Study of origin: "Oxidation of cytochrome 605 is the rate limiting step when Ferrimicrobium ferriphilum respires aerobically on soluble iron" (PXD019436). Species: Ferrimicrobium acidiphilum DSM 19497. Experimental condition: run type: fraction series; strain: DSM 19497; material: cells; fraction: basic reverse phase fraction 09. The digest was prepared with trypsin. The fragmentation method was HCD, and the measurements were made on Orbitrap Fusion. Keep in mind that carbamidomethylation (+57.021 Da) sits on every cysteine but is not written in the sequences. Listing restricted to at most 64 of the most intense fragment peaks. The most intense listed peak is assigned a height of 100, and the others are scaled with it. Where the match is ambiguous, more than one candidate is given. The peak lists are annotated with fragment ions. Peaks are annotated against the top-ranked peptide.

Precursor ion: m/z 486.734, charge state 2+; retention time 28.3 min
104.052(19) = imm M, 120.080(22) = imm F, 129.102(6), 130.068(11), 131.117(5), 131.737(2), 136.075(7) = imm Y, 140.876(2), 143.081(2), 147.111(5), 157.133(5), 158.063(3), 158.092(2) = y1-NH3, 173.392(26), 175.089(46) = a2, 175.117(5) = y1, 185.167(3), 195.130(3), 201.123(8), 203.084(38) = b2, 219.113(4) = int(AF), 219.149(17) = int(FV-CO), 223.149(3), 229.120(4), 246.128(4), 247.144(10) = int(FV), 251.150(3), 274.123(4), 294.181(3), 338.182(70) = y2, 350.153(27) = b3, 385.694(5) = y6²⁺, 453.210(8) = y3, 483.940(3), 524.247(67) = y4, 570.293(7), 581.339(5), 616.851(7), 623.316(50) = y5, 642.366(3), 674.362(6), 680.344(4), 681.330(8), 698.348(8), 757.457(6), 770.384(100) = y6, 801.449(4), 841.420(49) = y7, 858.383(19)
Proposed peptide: MAFVADYR - firm
Modifications: none
Calculated monoisotopic mass: 971.4535 Da
Matched intensity: 75%
Bond coverage: 7 of 7
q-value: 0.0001
Protein: Acetyltransferase Pat (FEAC_21050, A0A0D8FS62)
Position in protein: 75-82